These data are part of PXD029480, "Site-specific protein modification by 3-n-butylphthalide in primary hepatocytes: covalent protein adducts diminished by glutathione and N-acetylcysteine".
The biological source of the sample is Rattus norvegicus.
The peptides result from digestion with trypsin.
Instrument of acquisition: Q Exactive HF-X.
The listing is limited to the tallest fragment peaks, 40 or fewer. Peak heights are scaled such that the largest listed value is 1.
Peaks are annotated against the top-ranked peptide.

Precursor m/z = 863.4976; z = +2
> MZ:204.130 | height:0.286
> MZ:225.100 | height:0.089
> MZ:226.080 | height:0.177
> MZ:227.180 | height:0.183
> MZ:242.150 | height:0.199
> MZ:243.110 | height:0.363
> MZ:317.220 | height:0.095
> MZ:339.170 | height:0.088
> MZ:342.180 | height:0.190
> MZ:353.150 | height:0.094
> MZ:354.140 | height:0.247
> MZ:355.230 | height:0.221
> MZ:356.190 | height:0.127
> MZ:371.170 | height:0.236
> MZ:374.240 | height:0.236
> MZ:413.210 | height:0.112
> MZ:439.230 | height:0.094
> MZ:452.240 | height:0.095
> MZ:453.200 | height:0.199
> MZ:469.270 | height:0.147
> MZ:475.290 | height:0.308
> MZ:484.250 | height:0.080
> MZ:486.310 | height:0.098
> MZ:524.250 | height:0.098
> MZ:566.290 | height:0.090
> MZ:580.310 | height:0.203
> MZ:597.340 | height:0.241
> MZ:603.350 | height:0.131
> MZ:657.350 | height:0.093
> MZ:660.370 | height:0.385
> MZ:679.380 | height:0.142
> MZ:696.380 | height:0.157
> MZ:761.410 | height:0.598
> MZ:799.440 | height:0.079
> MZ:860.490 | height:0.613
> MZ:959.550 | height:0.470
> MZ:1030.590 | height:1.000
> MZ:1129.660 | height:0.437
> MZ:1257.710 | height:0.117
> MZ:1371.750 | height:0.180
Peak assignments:
317.22	y3
374.24	y4
475.29	y5
603.35	y7
660.37	y8
761.41	y9
860.49	y10
959.55	y11
1030.59	y12
1129.66	y13
1257.71	y14
1371.75	y15
355.23	b3
469.27	b4
597.34	b5
580.31	b5-NH3
679.38	b6-NH3
242.15	int(LQ)
243.11	int(QN)
342.18	int(NQV)
356.19	int(LQN)
371.17	int(QNQ)
484.25	int(LQNQ)
Peptide candidates:
1. LLQNQVAVVTGGATGIGK [firm]
Precursor error: +1.3 ppm | Bond coverage: 12 of 17 | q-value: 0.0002 | From protein: Peroxisomal trans-2-enoyl-CoA reductase (Pecr, Q9WVK3) | Protein's organism: Rattus norvegicus | Precursor neutral mass: 1724.981 Da | Termini: one end was not made by the enzyme